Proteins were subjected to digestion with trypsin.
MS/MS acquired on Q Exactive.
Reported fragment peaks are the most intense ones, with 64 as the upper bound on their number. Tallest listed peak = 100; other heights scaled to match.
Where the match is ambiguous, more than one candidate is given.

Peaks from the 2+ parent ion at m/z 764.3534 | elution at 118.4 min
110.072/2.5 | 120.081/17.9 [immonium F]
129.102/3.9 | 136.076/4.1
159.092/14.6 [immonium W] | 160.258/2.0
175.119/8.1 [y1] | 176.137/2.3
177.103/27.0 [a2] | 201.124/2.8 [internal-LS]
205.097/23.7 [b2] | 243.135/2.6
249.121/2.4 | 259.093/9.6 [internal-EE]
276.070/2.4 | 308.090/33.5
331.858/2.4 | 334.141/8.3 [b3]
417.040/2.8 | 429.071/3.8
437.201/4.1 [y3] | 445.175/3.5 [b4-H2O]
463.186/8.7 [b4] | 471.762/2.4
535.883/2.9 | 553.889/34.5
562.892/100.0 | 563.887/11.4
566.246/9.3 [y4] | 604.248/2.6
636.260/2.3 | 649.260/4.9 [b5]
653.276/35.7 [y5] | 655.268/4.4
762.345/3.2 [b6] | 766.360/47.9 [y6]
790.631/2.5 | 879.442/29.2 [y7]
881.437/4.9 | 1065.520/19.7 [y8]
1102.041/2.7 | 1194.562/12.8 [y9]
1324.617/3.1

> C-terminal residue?
Arginine (R)

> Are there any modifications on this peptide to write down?
The answer is no.

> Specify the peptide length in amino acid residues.
12 residues in total.

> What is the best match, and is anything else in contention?
1. GFEEWLLSEMMR - 99%

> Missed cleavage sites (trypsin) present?
No site was missed.

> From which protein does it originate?
F-actin cross-linking protein (A0A4D5RZ81, Ixodes scapularis), residues 376 to 387 (other genes whose proteins hold it: 1).